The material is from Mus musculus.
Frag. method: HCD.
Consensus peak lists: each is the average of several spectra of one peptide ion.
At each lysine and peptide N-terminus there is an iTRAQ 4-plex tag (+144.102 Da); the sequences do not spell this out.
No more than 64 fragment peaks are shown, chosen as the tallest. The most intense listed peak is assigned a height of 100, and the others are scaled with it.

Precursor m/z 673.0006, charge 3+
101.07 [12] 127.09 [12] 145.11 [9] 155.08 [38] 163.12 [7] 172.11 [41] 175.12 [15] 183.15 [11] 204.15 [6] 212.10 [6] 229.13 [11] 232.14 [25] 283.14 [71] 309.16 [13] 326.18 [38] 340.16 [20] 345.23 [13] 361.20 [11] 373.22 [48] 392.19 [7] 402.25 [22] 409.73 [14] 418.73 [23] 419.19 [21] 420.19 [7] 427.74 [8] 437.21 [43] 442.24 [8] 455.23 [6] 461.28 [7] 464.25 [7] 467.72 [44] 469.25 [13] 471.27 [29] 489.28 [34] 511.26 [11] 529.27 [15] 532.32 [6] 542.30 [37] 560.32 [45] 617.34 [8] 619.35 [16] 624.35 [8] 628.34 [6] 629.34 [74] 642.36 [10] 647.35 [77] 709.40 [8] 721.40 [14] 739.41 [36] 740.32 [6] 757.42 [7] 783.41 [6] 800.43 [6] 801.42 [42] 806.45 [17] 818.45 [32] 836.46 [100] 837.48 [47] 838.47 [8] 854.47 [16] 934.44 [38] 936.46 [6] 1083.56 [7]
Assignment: SIGSASPGPGQPPLSS(+79.97)PTR
Probability: 50%
Other candidates: SIGSASPGPGQPPLS(+79.97)SPTR (confidence 50%)
Too few site-determining ions to place the modification firmly.
Taxon: Mus musculus
Fragment matches (best match): {"y1 +R": 175.12, "y3 +PT": 373.22, "y7(2+)": 419.19, "y8 +P": 934.44, "y8(2+)": 467.72, "b1 +S": 232.14, "b2 +I": 345.23, "b3 +G": 402.25, "b4 +S": 489.28, "b5 +A": 560.32, "b6 +S": 647.35, "b8 +PG": 801.42, "b11 +PGQ": 1083.56, "y4-98": 442.24, "y5-98": 529.27, "y6-98": 642.36, "y7-98": 739.41, "y8-98": 836.46, "y8-98(2+)": 418.73, "b4-18": 471.27, "b5-18": 542.30, "b6-18": 629.34, "b8-18": 783.41, "a1": 204.15, "a4": 461.28, "a5": 532.32, "a6": 619.35, "internal PG-28": 127.09, "internal PG": 155.08, "internal GPG": 212.10, "internal PGQ": 283.14, "internal PGPG": 309.16, "internal GPGQ": 340.16, "internal PGPGQ": 437.21, "imm(Q)": 101.07, "intact tag": 145.11}